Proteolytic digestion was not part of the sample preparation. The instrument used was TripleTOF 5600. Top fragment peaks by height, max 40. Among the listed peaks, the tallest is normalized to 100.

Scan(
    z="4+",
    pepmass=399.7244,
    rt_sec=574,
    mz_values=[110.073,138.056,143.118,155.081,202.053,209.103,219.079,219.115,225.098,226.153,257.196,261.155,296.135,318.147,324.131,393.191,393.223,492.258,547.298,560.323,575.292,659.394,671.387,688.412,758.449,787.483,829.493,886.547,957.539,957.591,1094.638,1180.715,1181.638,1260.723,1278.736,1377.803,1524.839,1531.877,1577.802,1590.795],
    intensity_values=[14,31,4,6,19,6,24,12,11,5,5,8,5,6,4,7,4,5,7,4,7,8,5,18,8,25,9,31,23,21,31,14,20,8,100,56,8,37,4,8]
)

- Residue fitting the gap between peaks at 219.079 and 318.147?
  The difference is 99.068, which corresponds to valine (V), residue mass 99.068.

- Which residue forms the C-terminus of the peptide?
  Lysine, written K.

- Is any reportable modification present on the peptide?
  Yes, the following: oxidation on M2.

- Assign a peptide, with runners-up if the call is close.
  AM[+15.9949]VPSHAVVARTVGGK
Match confidence: almost certain, 99%

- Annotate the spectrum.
  261.155 is y3, 688.412 is y7, 787.483 is y8, 886.547 is y9, 957.591 is y10, 1094.638 is y11, 1278.736 is y13, 1377.803 is y14, 1524.839 is y15, 219.079 is b2, 318.147 is b3, 671.387 is y7-NH3, 1260.723 is y13-H2O, 155.081 is b2-CH4SO, 575.292 is b6-CH4SO, 209.103 is int(HA), 225.098 is int(SH), 296.135 is int(SHA), 393.191 is int(PSHA), 492.258 is int(PSHAV), 110.073 is Imm-H

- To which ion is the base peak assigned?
  The peak at m/z 1278.736 belongs to y13, i.e. the last 13 residues (PSHAVVARTVGGK), charge 1+.